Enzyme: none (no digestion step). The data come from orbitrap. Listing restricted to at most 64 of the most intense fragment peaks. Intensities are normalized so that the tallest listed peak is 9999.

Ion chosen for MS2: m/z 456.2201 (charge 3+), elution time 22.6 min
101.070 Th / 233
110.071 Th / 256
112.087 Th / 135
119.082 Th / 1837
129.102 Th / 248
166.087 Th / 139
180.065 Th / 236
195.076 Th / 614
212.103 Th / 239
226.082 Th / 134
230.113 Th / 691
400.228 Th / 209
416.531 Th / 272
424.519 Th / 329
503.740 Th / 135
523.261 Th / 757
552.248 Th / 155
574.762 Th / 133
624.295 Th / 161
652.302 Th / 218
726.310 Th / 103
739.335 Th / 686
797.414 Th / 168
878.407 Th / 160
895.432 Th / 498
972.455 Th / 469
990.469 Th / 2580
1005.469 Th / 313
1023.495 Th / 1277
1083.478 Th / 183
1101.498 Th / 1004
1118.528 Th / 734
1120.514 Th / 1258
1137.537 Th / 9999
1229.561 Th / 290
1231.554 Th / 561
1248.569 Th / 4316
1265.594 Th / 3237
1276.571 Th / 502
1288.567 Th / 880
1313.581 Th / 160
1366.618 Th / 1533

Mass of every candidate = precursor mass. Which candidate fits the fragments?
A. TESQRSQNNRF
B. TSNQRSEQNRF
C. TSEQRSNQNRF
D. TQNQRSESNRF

Choice D (TQNQRSESNRF). The b and y ions that match come to 2 for A, 2 for B, 2 for C and 9 for D.

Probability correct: 99%
Annotation:
ion	m/z
y1+	166.087
y4+	523.261
y5+	652.302
y6+	739.335
y7+	895.432
y8+	1023.495
y9+	1137.537
y10+	1265.594
b2+	230.113
y7-NH3+	878.407
y8-NH3++	503.740
y9-NH3+	1120.514
y10-NH3+	1248.569
y10-H2O++	624.295
b2-H2O+	212.103
imm Q	101.070
imm R-NH3	112.087